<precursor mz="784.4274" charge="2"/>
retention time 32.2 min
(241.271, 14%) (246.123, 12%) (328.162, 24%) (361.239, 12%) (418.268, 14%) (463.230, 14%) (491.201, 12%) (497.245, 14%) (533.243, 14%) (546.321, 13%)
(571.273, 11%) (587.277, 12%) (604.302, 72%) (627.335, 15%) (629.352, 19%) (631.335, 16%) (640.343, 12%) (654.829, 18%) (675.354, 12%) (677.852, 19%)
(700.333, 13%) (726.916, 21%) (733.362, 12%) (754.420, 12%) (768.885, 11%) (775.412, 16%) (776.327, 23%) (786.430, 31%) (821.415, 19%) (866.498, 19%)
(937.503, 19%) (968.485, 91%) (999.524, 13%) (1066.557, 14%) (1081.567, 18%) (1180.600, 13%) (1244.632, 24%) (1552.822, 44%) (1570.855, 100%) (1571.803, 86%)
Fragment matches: 631.335 (y(6)+), 999.524 (y(9)+ +RPD), 726.916 (y(13)++), 937.503 (b(8)+), 1180.600 (b(10)+ +QD), 654.829 (b(12)++ +GA), 775.412 (p-H2O++)
Peptide: DVLQLRPDQDGALK
How sure: 90%
Modifications: none
Chemical formula: C67H114N20O23
Calculated mass: 1566.8366 Da
Precursor mass error: +2.3 ppm
Matched intensity: 12%
Bonds covered: 5 of 13
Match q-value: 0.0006
Order taken from the database: V2-L5, R6-D8, Q9-D10, G11-A12, L13-K14

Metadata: The sample analysed here came from Caulobacter vibrioides NA1000. Sample details: strain: NA1000; medium: PYE. Cleaved with trypsin. Spectra from timsTOF Pro.